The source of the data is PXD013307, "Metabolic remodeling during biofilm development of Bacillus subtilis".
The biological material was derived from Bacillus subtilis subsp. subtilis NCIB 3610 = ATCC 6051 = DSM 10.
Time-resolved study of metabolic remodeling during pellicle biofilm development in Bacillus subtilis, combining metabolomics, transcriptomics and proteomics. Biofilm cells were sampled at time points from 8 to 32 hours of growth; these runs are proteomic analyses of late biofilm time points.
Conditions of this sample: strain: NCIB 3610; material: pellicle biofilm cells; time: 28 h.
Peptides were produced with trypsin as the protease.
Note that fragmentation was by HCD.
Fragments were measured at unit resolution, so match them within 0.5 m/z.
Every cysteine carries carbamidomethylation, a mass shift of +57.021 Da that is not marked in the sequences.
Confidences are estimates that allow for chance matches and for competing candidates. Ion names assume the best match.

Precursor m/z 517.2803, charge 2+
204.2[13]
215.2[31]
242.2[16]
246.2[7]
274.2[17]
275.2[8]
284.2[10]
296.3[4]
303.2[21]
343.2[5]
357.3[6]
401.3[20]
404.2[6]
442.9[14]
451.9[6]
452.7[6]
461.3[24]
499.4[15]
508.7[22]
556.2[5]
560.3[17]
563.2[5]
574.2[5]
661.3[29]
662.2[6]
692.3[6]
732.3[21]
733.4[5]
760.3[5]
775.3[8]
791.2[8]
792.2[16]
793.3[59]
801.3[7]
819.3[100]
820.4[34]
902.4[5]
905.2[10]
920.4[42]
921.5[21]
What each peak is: 819.3 [y8], 920.4 [y9], 820.4 [y8 M+1], 215.2 [b2], 661.3 [y6], 732.3 [y7], 921.5 [y9 M+1], 401.3 [y8-18^2], 560.3 [y5], 274.2 [a3], 284.2 [b3-18], 801.3 [y8-18], 246.2 [y2], 662.2 [y6 M+1], 760.3 [a8], 902.4 [y9-18], 733.4 [y7 M+1]
Likeliest peptide: ITSATGQEVK
Estimated probability: 0.99
Alternative assignments: n/a
Modifications: none
Theoretical neutral mass: 1032.5451 Da
Intensity explained: 57%
Measured neutral mass: 1032.546 Da
Residues the ladder does not order: G6-E8, V9-K10